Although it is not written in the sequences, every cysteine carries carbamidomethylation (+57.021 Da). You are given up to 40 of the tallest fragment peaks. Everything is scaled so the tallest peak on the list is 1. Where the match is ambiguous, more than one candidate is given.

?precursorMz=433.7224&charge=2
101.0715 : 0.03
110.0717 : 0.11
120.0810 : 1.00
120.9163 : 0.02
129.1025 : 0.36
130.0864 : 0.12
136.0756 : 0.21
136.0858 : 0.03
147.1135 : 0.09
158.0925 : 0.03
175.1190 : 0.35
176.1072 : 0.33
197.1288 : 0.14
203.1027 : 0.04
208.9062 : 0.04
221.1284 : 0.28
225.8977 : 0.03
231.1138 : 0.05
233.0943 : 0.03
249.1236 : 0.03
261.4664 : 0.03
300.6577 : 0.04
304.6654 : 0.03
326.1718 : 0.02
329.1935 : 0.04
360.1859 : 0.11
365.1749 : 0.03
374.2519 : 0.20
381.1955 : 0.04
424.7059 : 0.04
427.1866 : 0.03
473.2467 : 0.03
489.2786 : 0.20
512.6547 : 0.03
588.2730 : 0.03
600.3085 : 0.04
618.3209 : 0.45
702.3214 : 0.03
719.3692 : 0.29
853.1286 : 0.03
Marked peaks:
y1 +R 175.1190
y3 +AK 374.2519
y4 +D 489.2786
y5 +E 618.3209
y6 +T 719.3692
y6++ 360.1859
b2 +FT 249.1236
y1-NH3 158.0925
y5-H2O 600.3085
y5-H2O++ 300.6577
b2-H2O 231.1138
a2 221.1284
immonium F 120.0810
Leading candidate: FTEDAKR
Match confidence: 0.99
Lower-ranked matches: none
Modifications: none
Elemental formula: C37H59N11O13
Calculated monoisotopic mass: 865.4294 Da
Share of listed intensity explained: 61%
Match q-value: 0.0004
Stretches of unproven order: A5-K6

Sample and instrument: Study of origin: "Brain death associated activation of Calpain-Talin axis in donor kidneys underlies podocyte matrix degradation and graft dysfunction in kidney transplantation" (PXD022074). Organism(s): Homo sapiens. Sample conditions: run type: fraction series; material: kidney cortex biopsy, pooled; fraction: gel slice 13. Proteolysis was carried out with trypsin. Spectra from Q Exactive HF.